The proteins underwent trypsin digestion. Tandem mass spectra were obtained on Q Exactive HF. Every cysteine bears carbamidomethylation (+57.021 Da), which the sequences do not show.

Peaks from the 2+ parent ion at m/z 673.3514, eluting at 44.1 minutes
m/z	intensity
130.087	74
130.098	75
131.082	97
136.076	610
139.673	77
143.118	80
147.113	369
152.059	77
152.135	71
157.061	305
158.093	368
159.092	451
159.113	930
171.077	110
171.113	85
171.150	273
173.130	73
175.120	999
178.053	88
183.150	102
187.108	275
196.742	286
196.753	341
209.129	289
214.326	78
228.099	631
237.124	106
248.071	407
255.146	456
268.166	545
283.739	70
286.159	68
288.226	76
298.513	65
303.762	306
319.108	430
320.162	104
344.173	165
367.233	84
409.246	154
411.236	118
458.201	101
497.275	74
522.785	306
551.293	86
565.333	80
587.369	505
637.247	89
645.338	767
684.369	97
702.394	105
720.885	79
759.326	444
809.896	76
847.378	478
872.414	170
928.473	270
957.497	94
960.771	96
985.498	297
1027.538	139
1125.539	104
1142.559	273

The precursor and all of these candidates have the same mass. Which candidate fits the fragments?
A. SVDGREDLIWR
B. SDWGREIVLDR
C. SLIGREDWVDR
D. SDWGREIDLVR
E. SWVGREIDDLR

Choose A, SVDGREDLIWR. Matching the b and y ions to the spectrum gives 8 for A, 1 for B, 2 for C, 1 for D and 1 for E.

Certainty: 99%
Explained peaks: y_1-NH3+ at 158.09 | immonium W at 159.09 | a_2+ at 159.11 | y_1+ at 175.12 | b_2+ at 187.11 | y_2-NH3+ at 344.17 | internal-DGRE at 458.20 | y_8++ at 522.79 | y_4+ at 587.37 | y_5+ at 702.39 | b_7+ at 759.33 | b_8+ at 872.41 | a_9+ at 957.50 | b_9+ at 985.50 | y_8-NH3+ at 1027.54 | y_9-NH3+ at 1142.56